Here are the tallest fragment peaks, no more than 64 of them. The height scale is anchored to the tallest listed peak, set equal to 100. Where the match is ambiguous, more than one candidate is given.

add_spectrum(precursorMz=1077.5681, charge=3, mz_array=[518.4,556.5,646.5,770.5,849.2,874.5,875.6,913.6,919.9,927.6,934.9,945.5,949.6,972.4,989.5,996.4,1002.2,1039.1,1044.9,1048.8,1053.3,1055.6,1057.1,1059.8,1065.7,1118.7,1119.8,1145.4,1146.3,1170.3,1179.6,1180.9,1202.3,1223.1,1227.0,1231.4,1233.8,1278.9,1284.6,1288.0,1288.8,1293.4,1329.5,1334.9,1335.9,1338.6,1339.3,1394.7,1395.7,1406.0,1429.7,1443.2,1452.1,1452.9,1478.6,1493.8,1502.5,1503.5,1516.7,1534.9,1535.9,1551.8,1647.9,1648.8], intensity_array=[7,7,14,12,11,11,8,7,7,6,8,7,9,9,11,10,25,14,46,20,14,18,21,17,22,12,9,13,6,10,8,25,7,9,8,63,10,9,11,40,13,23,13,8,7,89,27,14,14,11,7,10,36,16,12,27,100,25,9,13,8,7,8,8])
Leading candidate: VKTNLTLTAIAEAEKIEATDEDIDKELEK (very high, 99%)
PTMs: none
Elemental formula: C139H236N34O53
Precursor mass error: +0.2 ppm
Bond coverage: 21 of 28
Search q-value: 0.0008
Residues the ladder does not order: E12-K15, A18-T19, I23-D24, E26-L27, E28-K29
Explained peaks:
y4 518.4
b5 556.5
y5 646.5
b7 770.5
b16 2+ 849.2
y7 874.5
b17 2+ 913.6
y8-NH3 972.4
y8 989.5
y27 3+ 1002.2
y28 3+ 1044.9
y18 2+ 1053.3
b10 1055.6
b20 2+ 1057.1
y9 1118.7
y9 M+1 1119.8
y20 2+ 1145.4
b22-H2O 2+ 1170.3
b22 2+ 1179.6
y21 2+ 1180.9
y22 2+ 1231.4
y10 1233.8
y23 2+ 1288.0
b24 2+ 1293.4
y24 2+ 1338.6
y25 2+ 1394.7
y26 2+ 1452.1
b27 2+ 1478.6
y27 2+ 1502.5
y13-H2O 1516.7
y14 1647.9
y14 M+1 1648.8

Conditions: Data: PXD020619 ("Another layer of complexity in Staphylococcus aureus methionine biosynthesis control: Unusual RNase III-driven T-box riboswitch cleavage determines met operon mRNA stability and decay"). Organism: Staphylococcus aureus subsp. aureus str. Newman. Conditions of this sample: strain: Newman; material: cells; medium: chemically defined medium without methionine; treatment: methionine addition after methionine deprivation; dose: 10 mM methionine. Protease used: trypsin. Fragment tolerance: 0.5 m/z.